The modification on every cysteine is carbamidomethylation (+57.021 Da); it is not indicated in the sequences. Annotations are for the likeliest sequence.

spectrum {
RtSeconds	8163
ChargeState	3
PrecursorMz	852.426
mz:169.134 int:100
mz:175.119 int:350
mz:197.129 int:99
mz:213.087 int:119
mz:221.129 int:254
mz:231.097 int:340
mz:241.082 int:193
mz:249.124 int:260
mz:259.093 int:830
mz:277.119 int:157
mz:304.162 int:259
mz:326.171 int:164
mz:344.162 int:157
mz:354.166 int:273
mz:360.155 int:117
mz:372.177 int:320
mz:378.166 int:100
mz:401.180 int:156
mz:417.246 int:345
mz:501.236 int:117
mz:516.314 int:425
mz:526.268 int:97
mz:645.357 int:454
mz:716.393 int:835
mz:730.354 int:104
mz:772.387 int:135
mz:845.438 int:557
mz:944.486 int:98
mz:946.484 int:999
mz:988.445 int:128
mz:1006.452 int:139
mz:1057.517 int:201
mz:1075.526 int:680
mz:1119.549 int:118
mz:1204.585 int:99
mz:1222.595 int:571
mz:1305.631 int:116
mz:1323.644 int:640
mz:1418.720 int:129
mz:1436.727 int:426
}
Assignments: 175.119 [y1 +R]; 304.162 [y2 +E]; 417.246 [y3 +L]; 516.314 [y4 +V]; 645.357 [y5 +E]; 716.393 [y6 +A]; 845.438 [y7 +E]; 946.484 [y8 +T]; 1075.526 [y9 +E]; 1222.595 [y10 +F]; 1323.644 [y11 +T]; 1436.727 [y12 +L]; 259.093 [b2 +EE]; 372.177 [b3 +I]; 772.387 [b7]; 1006.452 [b9 +M[Oxidation]S]; 1119.549 [b10 +I]; 1057.517 [y9-H2O]; 1204.585 [y10-H2O]; 1305.631 [y11-H2O]; 1418.720 [y12-H2O]; 241.082 [b2-H2O]; 354.166 [b3-H2O]; 501.236 [b4-H2O]; 988.445 [b9-H2O]; 231.097 [a2]; 169.134 [PV-CO internal]; 197.129 [PV internal]; 221.129 [TF-CO internal]; 249.124 [TF internal]; 277.119 [FE internal]; 344.162 [PVM[Oxidation] internal]; 360.155 [TFE-H2O internal]; 378.166 [TFE internal]
Shortlist:
1. EEIFGPVM[Oxidation]SILTFETEAEVLER (99%)
Mods: oxidation on M8 | Chemical formula: C114H179N25O39S | Calculated monoisotopic mass: 2554.2513 Da | Bond coverage: 16 of 21 | Protein match: 4-trimethylaminobutyraldehyde dehydrogenase (Aldh9a1, Q9JLJ3) | Location: 390-411 | Taxon: Rattus norvegicus | Precursor neutral mass: 2554.256 Da | Residues whose order the peaks leave open: F4-V7, M8-S9

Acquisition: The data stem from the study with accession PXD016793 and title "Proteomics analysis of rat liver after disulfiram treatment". Sample from Rattus norvegicus. Liver homogenized in sodium deoxycholate buffer, reduced/alkylated (TCEP, chloroacetamide), trypsin digested, SDB-RPS StageTip cleanup; nanoLC C18 120 min gradient, Q Exactive HF-X DDA top20 HCD positive mode; MaxQuant LFQ. Experimental condition: strain: Sprague-Dawley; material: liver; treatment: none (standard diet alone); dose: 0 mg/kg body weight; medium: standard diet; time: 12 weeks. The enzyme used for digestion was trypsin. Fragmentation was done with HCD.